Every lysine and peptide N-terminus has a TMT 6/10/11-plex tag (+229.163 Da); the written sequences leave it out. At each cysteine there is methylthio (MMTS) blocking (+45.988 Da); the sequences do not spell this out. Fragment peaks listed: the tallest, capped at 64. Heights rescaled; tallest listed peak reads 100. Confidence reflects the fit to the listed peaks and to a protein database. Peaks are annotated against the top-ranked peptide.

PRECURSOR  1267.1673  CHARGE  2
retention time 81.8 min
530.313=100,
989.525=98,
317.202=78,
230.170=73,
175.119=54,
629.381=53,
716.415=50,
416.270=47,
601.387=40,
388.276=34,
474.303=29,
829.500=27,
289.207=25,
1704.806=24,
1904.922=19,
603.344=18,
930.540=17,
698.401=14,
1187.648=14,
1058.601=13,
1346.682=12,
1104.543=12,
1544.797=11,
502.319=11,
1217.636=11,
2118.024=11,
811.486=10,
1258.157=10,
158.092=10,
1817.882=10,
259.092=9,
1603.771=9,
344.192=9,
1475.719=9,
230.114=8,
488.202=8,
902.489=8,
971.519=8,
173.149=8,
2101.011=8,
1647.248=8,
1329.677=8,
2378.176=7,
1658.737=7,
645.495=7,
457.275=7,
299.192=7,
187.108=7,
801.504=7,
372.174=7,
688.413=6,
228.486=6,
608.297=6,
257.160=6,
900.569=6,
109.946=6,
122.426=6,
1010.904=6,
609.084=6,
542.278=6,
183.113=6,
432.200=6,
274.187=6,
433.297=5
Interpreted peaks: 175.12 is y1 +R, 274.19 is y2 +V, 474.30 is y4 +LS, 603.34 is y5 +E, 902.49 is y8 +GLE, 989.53 is y9 +S, 1104.54 is y10 +D, 1217.64 is y11 +L, 1346.68 is y12 +E, 1475.72 is y13 +E, 1603.77 is y14 +Q, 1704.81 is y15 +T, 1817.88 is y16 +L, 1904.92 is y17 +S, 2118.02 is y19 +NV, 317.20 is b1 +S, 416.27 is b2 +V, 530.31 is b3 +N, 629.38 is b4 +V, 716.42 is b5 +S, 829.50 is b6 +L, 930.54 is b7 +T, 1058.60 is b8 +Q, 1187.65 is b9 +E, 1544.80 is b12 +ELD, 158.09 is y1-NH3, 257.16 is y2-NH3, 344.19 is y3-NH3, 457.28 is y4-NH3, 971.52 is y9-H2O, 2101.01 is y19-NH3, 698.40 is b5-H2O, 811.49 is b6-H2O, 289.21 is a1, 388.28 is a2, 502.32 is a3, 601.39 is a4, 801.50 is a6, 1258.16 is p-H2O++, 187.11 is VS internal, 230.11 is TQ internal, 259.09 is EE internal, 372.17 is EEL internal, 230.17 is whole tag
ID: SVNVSLTQEELDSGLEELSVR
Certainty: confident, 99%
Competing matches: n/a
Modifications: only the fixed ones
Molecular formula: C104[13C]4H182N27[15N]O41
Bond coverage: 17 of 20
Source protein: PALM2 and AKAP2 fusion (PALM2AKAP2, G1TEX9)
Taxon: Oryctolagus cuniculus
Precursor neutral mass: 2532.320 Da
Order not fixed by the main ion series: G14-E16, L18-S19

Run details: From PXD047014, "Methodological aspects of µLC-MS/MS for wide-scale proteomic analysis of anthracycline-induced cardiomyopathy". Sampled organism(s): Oryctolagus cuniculus. Sample conditions: strain: New Zealand White; material: left ventricular myocardium; tmt channels: daunorubicin-treated and saline control, 3 animals each. Proteins were cut into peptides with trypsin. Instrument and fragmentation method: Q Exactive, HCD.